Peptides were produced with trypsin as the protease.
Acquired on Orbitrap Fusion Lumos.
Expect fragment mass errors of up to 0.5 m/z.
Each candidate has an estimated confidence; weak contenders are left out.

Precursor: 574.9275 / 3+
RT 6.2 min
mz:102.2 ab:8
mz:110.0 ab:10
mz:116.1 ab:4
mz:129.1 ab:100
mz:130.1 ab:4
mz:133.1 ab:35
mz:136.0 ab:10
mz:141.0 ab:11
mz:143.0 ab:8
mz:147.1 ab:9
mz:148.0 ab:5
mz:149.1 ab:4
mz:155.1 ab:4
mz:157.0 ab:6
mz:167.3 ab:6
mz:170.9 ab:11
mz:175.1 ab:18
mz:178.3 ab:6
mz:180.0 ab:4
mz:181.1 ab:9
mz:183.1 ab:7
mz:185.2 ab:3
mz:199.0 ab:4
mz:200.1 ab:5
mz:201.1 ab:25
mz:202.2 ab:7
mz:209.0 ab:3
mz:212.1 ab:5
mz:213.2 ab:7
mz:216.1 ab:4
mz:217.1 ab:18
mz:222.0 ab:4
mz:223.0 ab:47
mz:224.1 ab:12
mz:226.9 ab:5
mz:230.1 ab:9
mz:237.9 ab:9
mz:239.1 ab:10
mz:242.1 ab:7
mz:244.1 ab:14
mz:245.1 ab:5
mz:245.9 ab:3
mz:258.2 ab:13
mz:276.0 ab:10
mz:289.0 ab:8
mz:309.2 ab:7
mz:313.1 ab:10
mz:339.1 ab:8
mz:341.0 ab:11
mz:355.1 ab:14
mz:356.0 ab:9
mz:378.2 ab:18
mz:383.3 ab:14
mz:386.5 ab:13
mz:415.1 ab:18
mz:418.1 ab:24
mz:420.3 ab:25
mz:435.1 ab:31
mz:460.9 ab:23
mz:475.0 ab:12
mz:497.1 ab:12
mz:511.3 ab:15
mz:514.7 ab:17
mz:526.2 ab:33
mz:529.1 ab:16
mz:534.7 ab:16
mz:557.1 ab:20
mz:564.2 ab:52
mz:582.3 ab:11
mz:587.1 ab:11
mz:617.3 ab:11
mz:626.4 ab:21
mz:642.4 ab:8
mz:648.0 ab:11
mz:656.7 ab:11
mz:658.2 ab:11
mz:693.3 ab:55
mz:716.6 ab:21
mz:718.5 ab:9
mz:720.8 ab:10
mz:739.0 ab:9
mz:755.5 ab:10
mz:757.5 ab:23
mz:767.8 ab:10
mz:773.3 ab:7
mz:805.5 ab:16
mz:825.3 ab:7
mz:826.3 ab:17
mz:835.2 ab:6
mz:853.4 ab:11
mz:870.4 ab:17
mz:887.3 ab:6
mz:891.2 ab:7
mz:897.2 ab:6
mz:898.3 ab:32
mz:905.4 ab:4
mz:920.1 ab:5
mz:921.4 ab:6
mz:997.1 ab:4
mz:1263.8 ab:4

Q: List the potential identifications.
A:
#1 LGLKVDEDC[+57.0215]EEC[+57.0215]QK (99%)

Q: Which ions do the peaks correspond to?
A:
129.1 → y1-H2O+
693.3 → y5+
564.2 → y4+
435.1 → y3+
626.4 → b6+
378.2 → b7++
870.4 → b8+
805.5 → y13++
511.3 → b5+
258.2 → y2-NH3+
853.4 → y6+
755.5 → b7+
720.8 → y11++
147.1 → y1+
143.0 → a2+ or b3++
835.2 → y6-H2O+

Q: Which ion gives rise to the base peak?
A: That's y1-H2O+ at m/z 129.1, in other words the last residue (K), charge 1+ after loss of water.

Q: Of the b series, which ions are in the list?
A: b5, b6, b7 and b8.

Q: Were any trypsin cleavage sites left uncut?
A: 1; cleavage was missed after K4.